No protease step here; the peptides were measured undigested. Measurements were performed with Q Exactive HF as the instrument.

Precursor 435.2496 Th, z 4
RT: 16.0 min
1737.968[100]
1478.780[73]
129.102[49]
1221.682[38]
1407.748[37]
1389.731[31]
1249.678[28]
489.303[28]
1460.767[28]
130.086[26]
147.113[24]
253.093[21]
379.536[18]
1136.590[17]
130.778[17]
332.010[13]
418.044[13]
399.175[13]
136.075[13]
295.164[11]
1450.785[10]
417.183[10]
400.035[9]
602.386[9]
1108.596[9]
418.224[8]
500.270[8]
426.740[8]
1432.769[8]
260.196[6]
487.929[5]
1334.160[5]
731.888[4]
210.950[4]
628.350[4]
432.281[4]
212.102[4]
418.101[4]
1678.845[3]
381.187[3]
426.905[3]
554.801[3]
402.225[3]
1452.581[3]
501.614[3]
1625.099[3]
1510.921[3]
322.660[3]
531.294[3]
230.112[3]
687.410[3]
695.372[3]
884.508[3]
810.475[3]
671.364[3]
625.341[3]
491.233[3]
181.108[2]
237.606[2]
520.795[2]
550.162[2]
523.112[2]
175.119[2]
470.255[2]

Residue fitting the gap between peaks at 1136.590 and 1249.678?
Observed difference: 113.088. Matching residue: leucine or isoleucine (L/I). Residue mass: 113.084.

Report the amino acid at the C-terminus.
K (lysine).

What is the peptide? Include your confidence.
HDKQYKKAHLGTALK (prob. 0.99)

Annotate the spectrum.
* 129.102 = y(1)-H2O
* 130.086 = y(1)-NH3
* 136.075 = immonium Y
* 147.113 = y(1)
* 212.102 = internal GTA-H2O
* 230.112 = internal GTA
* 253.093 = b(2)
* 260.196 = y(2)
* 379.536 = b(9)+++
* 381.187 = b(3)
* 432.281 = y(4)
* 489.303 = y(5)
* 491.233 = b(4)-H2O
* 500.270 = b(8)++
* 531.294 = b(14)+++
* 602.386 = y(6)
* 625.341 = b(10)++
* 695.372 = b(12)-H2O++
* 810.475 = y(8)
* 1108.596 = a(9)
* 1136.590 = b(9)
* 1221.682 = a(10)
* 1249.678 = b(10)
* 1389.731 = b(12)-H2O
* 1407.748 = b(12)
* 1450.785 = a(13)
* 1460.767 = b(13)-H2O
* 1478.780 = b(13)
* 1737.968 = prec

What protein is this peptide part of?
Small ribosomal subunit protein uS12 (RPS23, P62266), residues 23 to 37.

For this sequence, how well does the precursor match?
The deviation from the calculated m/z of 435.2494 is +0.4 ppm.

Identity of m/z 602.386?
m/z 602.386 is assigned as y(6), that is, the last 6 residues (LGTALK), charge 1+.

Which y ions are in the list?
y1, y2, y4, y5, y6 and y8.